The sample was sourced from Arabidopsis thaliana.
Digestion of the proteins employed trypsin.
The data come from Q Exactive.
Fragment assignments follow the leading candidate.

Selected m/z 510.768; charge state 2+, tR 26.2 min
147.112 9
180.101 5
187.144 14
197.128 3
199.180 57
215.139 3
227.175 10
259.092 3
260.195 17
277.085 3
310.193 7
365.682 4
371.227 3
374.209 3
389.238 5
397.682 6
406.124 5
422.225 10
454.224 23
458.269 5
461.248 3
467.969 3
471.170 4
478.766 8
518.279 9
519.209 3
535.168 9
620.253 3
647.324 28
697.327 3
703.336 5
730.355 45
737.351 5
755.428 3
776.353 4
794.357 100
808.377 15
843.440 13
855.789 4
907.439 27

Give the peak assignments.
y1 +K: 147.112
y2 +L: 260.195
y3 +E: 389.238
y4 +E: 518.279
y5 +E: 647.324
y6 +M(ox): 794.357
y6++: 397.682
y7 +L: 907.439
y7++: 454.224
b2 +LL: 227.175
b3 +M(ox): 374.209
y3-H2O: 371.227
y6-CH4SO: 730.355
y6-H2O: 776.353
y6-CH4SO++: 365.682
y7-CH4SO: 843.440
y7-CH4SO++: 422.225
a2: 199.180
precursor-CH4SO++: 478.766
int(EE): 259.092
int(M(ox)E): 277.085
int(M(ox)EE): 406.124
int(LM(ox)EE): 519.209
int(M(ox)EEE): 535.168

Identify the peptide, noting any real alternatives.
LLM(ox)EEELK
Reliability: 0.99
Other possibilities: none

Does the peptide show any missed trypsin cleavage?
Zero missed sites.